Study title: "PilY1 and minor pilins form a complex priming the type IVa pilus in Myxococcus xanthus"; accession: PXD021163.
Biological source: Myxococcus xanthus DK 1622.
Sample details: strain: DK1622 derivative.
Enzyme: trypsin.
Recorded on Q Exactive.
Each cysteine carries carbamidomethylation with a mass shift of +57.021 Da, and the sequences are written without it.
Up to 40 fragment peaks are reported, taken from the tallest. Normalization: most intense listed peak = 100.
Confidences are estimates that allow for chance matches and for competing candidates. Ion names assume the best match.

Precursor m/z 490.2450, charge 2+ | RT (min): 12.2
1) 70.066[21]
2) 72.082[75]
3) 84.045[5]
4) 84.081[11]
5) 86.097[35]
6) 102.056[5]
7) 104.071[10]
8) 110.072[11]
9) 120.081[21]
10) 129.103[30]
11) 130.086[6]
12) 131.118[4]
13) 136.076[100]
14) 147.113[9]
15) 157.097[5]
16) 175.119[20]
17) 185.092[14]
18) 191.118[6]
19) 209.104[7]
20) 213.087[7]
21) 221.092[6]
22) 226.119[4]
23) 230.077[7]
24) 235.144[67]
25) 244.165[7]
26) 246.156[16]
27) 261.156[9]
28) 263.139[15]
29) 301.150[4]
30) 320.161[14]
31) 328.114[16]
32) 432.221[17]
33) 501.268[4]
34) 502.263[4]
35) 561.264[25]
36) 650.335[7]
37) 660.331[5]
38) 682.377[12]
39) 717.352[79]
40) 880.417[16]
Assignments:
imm V 72.08
imm E-H2O 84.05
imm E 102.06
internal-GV-CO 129.10
imm Y 136.08
internal-GV 157.10
y_1+ 175.12
internal-YG 221.09
a_2+ 235.14
y_2+ 246.16
b_2+ 263.14
b_3+ 320.16
y_4+ 432.22
y_5+ 561.26
y_6+ 660.33
y_7+ 717.35
y_8+ 880.42
Call: VYGVEGEAR (prob. 0.99)
Chemical formula: C42H66N12O15
Monoisotopic mass: 978.4771 Da
Precursor error: -1.6 ppm
Explained intensity: 68%
Cleavages seen: 7 of 8
From protein: Transporter, outer membrane receptor (OMR) family (MXAN_4365, Q1D485)
Species: Myxococcus xanthus